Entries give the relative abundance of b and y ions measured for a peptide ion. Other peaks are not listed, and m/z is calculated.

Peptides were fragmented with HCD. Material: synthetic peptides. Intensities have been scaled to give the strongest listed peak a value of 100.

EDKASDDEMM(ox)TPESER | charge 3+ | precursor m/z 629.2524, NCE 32
1021.378 / 11 b9, 996.412 / 3 y8, 890.337 / 19 b8, 865.372 / 20 y7
761.295 / 8 b7, 718.337 / 41 y6, 646.268 / 6 b6, 617.289 / 100 y5
520.236 / 11 y4, 445.672 / 2 b8++, 444.209 / 4 b4, 391.194 / 14 y3
359.672 / 5 y6++, 309.148 / 29 y5++, 304.162 / 11 y2, 245.077 / 5 b2
175.119 / 15 y1

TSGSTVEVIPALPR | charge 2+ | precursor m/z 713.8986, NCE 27
1325.742 / 1 y13, 1238.710 / 4 y12, 1181.689 / 2 y11, 1155.626 / 1 b12
1094.657 / 10 y10, 1042.542 / 1 b11, 993.609 / 23 y9, 971.504 / 1 b10
894.541 / 69 y8, 874.452 / 5 b9, 765.498 / 34 y7, 761.368 / 8 b8
666.430 / 39 y6, 663.375 / 1 y13++, 662.299 / 6 b7, 619.859 / 1 y12++
553.346 / 100 y5, 547.832 / 1 y10++, 533.257 / 9 b6, 497.308 / 1 y9++
456.293 / 2 y4, 447.774 / 1 y8++, 434.188 / 5 b5, 385.256 / 3 y3
333.140 / 6 b4, 272.172 / 12 y2, 246.108 / 3 b3, 189.087 / 6 b2
175.119 / 1 y1

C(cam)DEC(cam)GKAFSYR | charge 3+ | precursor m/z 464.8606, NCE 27
988.467 / 1 y8, 828.436 / 10 y7, 821.292 / 3 b7, 771.415 / 2 y6
750.255 / 3 b6, 643.320 / 65 y5, 622.160 / 3 b5, 616.772 / 100 y10++
572.283 / 54 y4, 565.138 / 4 b4, 559.258 / 75 y9++, 494.737 / 52 y8++
425.214 / 52 y3, 414.722 / 22 y7++, 411.149 / 7 b7++, 405.107 / 12 b3
386.211 / 7 y6++, 375.631 / 4 b6++, 338.182 / 8 y2, 322.164 / 1 y5++
286.645 / 7 y4++, 276.065 / 17 b2, 213.111 / 1 y3++, 175.119 / 6 y1

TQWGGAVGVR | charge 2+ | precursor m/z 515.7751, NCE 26
929.495 / 1 y9, 856.431 / 1 b9, 801.437 / 100 y8, 700.341 / 1 b7
615.357 / 38 y7, 601.273 / 1 b6, 558.336 / 8 y6, 530.236 / 1 b5
501.314 / 2 y5, 473.214 / 2 b4, 465.251 / 1 y9++, 430.277 / 3 y4
416.193 / 5 b3, 401.222 / 3 y8++, 331.209 / 5 y3, 308.182 / 1 y7++
274.187 / 1 y2, 230.114 / 59 b2, 175.119 / 2 y1

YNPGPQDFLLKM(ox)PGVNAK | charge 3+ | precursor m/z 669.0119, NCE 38
1233.702 / 3 y11, 973.550 / 11 y9, 864.461 / 7 y16++, 860.466 / 13 y8
815.935 / 3 y15++, 787.424 / 4 y14++, 732.371 / 18 y7, 585.336 / 100 y6
488.283 / 12 y5, 432.188 / 3 b4, 431.261 / 4 y4, 430.737 / 6 y8++
332.193 / 27 y3, 293.171 / 3 y6++, 278.114 / 36 b2, 218.150 / 14 y2
147.113 / 21 y1

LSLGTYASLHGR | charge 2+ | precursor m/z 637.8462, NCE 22
1161.601 / 3 y11, 1074.569 / 13 y10, 1043.552 / 14 b10, 961.485 / 48 y9
906.493 / 3 b9, 904.464 / 21 y8, 803.416 / 47 y7, 793.409 / 2 b8
706.377 / 6 b7, 640.353 / 46 y6, 635.340 / 7 b6, 581.304 / 44 y11++
569.315 / 32 y5, 537.788 / 100 y10++, 482.283 / 10 y4, 481.246 / 35 y9++
472.277 / 7 b5, 452.735 / 4 y8++, 371.229 / 6 b4, 369.199 / 26 y3
314.207 / 3 b3, 232.140 / 19 y2, 201.123 / 17 b2, 175.119 / 3 y1

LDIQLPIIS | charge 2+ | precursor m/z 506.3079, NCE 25
793.482 / 28 b7, 783.497 / 35 y7, 583.345 / 45 b5, 542.355 / 29 y5
470.261 / 36 b4, 429.271 / 100 y4, 229.118 / 31 b2